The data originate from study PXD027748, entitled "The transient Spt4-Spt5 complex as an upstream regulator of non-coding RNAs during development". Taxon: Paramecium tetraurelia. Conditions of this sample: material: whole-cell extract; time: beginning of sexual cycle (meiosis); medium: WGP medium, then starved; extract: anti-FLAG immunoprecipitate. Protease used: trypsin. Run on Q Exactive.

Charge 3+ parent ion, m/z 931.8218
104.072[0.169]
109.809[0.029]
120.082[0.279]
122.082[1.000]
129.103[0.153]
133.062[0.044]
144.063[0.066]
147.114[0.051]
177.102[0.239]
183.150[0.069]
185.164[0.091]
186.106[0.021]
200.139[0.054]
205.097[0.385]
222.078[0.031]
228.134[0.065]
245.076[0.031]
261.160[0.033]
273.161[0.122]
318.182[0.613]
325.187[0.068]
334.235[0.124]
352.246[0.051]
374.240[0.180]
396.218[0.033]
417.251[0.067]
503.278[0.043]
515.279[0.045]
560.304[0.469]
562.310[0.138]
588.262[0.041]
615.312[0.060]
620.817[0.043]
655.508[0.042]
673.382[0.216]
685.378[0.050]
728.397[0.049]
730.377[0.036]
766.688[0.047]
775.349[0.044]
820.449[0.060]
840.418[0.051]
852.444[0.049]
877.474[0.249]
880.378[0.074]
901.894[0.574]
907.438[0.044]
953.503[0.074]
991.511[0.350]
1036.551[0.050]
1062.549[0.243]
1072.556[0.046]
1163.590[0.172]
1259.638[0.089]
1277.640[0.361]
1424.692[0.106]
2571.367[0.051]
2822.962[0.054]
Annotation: [(147.114, "y1"), (374.240, "y3"), (503.278, "y4"), (560.304, "y5"), (673.382, "y6"), (820.449, "y7"), (877.474, "y8"), (991.511, "y9"), (1062.549, "y10"), (1163.590, "y11"), (1277.640, "y12"), (1424.692, "y13"), (205.097, "b2"), (318.182, "b3"), (417.251, "b4"), (515.279, "b10++"), (685.378, "b13++"), (1259.638, "y12-H2O"), (1072.556, "y20-NH3++"), (2571.367, "y24-H2O"), (615.312, "b6-H2O"), (177.102, "a2"), (200.139, "internal IN-CO"), (228.134, "internal IN"), (261.160, "internal FL"), (325.187, "internal NPI"), (120.082, "Imm-F")]
Leading candidate: GFLVTDGKNPINLFNTANGFIGENLK - high, 99%
Molecular formula: C127H197N33O38; Monoisotopic mass: 2792.4497 Da; Mass error: -2.2 ppm; Bonds covered: 16 of 25; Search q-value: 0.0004; Order not shown by the fragments: G1-F2, T5-P10, I11-L13, N24-L25